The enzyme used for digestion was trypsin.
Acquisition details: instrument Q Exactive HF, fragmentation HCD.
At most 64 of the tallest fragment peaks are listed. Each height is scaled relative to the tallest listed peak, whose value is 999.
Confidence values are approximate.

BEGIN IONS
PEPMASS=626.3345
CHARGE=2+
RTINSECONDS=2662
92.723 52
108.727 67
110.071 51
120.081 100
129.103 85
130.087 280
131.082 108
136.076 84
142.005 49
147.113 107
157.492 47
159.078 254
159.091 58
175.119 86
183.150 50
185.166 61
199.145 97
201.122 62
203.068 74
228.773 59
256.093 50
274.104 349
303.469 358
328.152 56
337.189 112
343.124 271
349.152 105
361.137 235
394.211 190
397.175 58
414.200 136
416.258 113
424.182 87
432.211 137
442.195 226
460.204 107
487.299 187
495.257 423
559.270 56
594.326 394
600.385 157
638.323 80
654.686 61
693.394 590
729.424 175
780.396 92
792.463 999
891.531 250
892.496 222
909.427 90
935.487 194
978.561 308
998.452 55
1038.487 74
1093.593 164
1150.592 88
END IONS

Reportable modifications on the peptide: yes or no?
Yes (oxidation to kynurenine on W11).

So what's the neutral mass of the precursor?
1250.654 Da, found by subtracting 1.00728 from the m/z and multiplying the difference by 2.

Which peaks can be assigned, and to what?
- 792.463: y7
- 693.394: y6
- 495.257: y4
- 594.326: y5
- 274.104: b3
- 978.561: y9
- 130.087: y1-NH3
- 343.124: b4-H2O
- 159.078: b2
- 891.531: y8
- 361.137: b4
- 442.195: b5-H2O
- 394.211: y3
- 1093.593: y10
- 432.211: a5
- 337.189: y2
- 131.082: a2
- 460.204: b5
- 147.113: y1
- 349.152: TGW(kyn) internal
- 199.145: VV internal
- 129.103: y1-H2O
- 203.068: DS internal
- 201.122: VT internal
- 159.091: immonium W
- 559.270: b6
- 256.093: b3-H2O

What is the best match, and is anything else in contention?
TGDSVVVVTGW(kyn)K
Confidence in the match: fairly high, 90%

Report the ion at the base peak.
The peak at m/z 792.463 belongs to y7, i.e. the last 7 residues (VVVTGWK), charge 1+.